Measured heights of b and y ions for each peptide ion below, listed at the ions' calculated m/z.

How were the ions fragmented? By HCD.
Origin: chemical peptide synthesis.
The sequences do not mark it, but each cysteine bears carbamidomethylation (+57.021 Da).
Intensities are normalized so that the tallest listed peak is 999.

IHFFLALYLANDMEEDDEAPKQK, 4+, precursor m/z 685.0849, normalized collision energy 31
1) 147.113, 266 (y1)
2) 251.150, 150 (b2)
3) 421.750, 117 (b7^2)
4) 500.319, 699 (y4)
5) 530.251, 133 (y9^2)
6) 545.287, 200 (b4)
7) 571.356, 216 (y5)
8) 594.773, 150 (y10^2)
9) 658.371, 216 (b5)
10) 660.293, 100 (y11^2)
11) 700.399, 150 (y6)
12) 717.806, 300 (y12^2)
13) 729.408, 999 (b6)
14) 774.828, 599 (y13^2)
15) 810.346, 616 (y14^2)
16) 815.426, 216 (y7)
17) 842.492, 849 (b7)
18) 866.888, 350 (y15^2)
19) 930.453, 250 (y8)
20) 948.420, 133 (y16^2)
21) 1005.556, 500 (b8)
22) 1059.495, 233 (y9)
23) 1188.538, 216 (y10)

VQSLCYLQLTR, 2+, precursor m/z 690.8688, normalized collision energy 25
1) 175.119, 50 (y1)
2) 228.134, 490 (b2)
3) 276.167, 80 (y2)
4) 315.166, 170 (b3)
5) 389.251, 100 (y3)
6) 428.250, 30 (b4)
7) 477.247, 30 (y7^2)
8) 517.309, 140 (y4)
9) 577.305, 20 (y9^2)
10) 630.393, 130 (y5)
11) 641.335, 80 (y10^2)
12) 793.457, 200 (y6)
13) 864.428, 10 (b7)
14) 953.487, 420 (y7)
15) 1066.571, 170 (y8)
16) 1105.571, 10 (b9)
17) 1153.603, 999 (y9)

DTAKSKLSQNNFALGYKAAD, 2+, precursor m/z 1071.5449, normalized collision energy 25
1) 404.214, 333 (y4)
2) 624.299, 333 (y6)
3) 737.383, 166 (y7)
4) 744.425, 166 (b7)
5) 933.989, 500 (b17^2)
6) 969.508, 833 (b18^2)
7) 1005.026, 999 (b19^2)
8) 1014.031, 833 (y19^2)
9) 1398.665, 166 (y13)

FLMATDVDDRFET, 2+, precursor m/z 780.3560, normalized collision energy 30
1) 120.066, 30 (y1)
2) 261.160, 999 (b2)
3) 392.200, 230 (b3)
4) 463.237, 50 (b4)
5) 552.278, 120 (y4)
6) 667.305, 240 (y5)
7) 782.332, 240 (y6)
8) 881.400, 260 (y7)
9) 996.427, 360 (y8)
10) 1097.475, 569 (y9)
11) 1164.535, 20 (b10)
12) 1168.512, 549 (y10)
13) 1299.552, 529 (y11)
14) 1412.636, 30 (y12)

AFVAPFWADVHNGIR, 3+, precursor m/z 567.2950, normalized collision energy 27
1) 175.119, 20 (y1)
2) 219.113, 330 (b2)
3) 318.181, 210 (b3)
4) 345.224, 20 (y3)
5) 348.201, 30 (y6^2)
6) 389.218, 40 (b4)
7) 441.233, 10 (y8^2)
8) 459.267, 40 (y4)
9) 534.273, 100 (y9^2)
10) 596.326, 70 (y5)
11) 607.807, 110 (y10^2)
12) 656.333, 999 (y11^2)
13) 691.852, 450 (y12^2)
14) 695.395, 50 (y6)
15) 741.386, 200 (y13^2)
16) 810.422, 80 (y7)
17) 881.459, 130 (y8)
18) 1067.538, 120 (y9)
19) 1214.607, 40 (y10)
20) 1311.659, 20 (y11)

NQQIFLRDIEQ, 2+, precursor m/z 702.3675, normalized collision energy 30
1) 147.076, 999 (y1)
2) 243.109, 430 (b2)
3) 276.119, 80 (y2)
4) 371.167, 400 (b3)
5) 484.251, 140 (b4)
6) 508.270, 60 (b8^2)
7) 660.331, 240 (y5)
8) 773.415, 260 (y6)
9) 900.505, 40 (b7)
10) 920.484, 729 (y7)
11) 1015.532, 180 (b8)
12) 1033.568, 460 (y8)
13) 1128.616, 160 (b9)
14) 1161.626, 460 (y9)
15) 1257.659, 200 (b10)

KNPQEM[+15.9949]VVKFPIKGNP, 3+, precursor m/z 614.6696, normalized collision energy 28
1) 116.071, 549 (y1)
2) 230.114, 39 (y2)
3) 243.145, 274 (b2)
4) 287.135, 39 (y3)
5) 313.187, 59 (y6^2)
6) 372.671, 137 (b6^2)
7) 386.721, 78 (y7^2)
8) 415.230, 118 (y4)
9) 422.205, 59 (b7^2)
10) 450.769, 39 (y8^2)
11) 471.739, 39 (b8^2)
12) 500.303, 20 (y9^2)
13) 528.314, 39 (y5)
14) 597.299, 98 (b5)
15) 609.321, 725 (b10^2)
16) 623.355, 20 (y11^2)
17) 625.367, 490 (y6)
18) 687.876, 39 (y12^2)
19) 714.389, 157 (b12^2)
20) 744.334, 98 (b6)
21) 751.905, 137 (y13^2)
22) 772.435, 274 (y7)
23) 778.437, 78 (b13^2)
24) 800.432, 999 (y14^2)
25) 806.948, 59 (b14^2)
26) 843.403, 176 (b7)
27) 857.453, 255 (y15^2)
28) 863.969, 196 (b15^2)
29) 900.530, 176 (y8)
30) 942.471, 235 (b8)
31) 999.599, 59 (y9)
32) 1070.566, 59 (b9)

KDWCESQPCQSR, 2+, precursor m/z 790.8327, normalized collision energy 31
1) 175.119, 70 (y1)
2) 244.129, 116 (b2)
3) 262.151, 70 (y2)
4) 390.210, 46 (y3)
5) 430.208, 116 (b3)
6) 550.240, 46 (y4)
7) 590.239, 46 (b4)
8) 647.293, 999 (y5)
9) 669.272, 70 (y10^2)
10) 719.282, 93 (b5)
11) 775.352, 163 (y6)
12) 806.314, 46 (b6)
13) 862.384, 441 (y7)
14) 934.372, 186 (b7)
15) 991.426, 325 (y8)
16) 1151.457, 418 (y9)
17) 1319.514, 23 (b10)
18) 1337.536, 325 (y10)
19) 1452.563, 349 (y11)

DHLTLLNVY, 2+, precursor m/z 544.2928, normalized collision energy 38
1) 182.081, 895 (y1)
2) 253.093, 986 (b2)
3) 281.150, 246 (y2)
4) 366.177, 947 (b3)
5) 467.225, 947 (b4)
6) 580.309, 999 (b5)
7) 693.393, 856 (b6)
8) 807.436, 519 (b7)
9) 906.504, 52 (b8)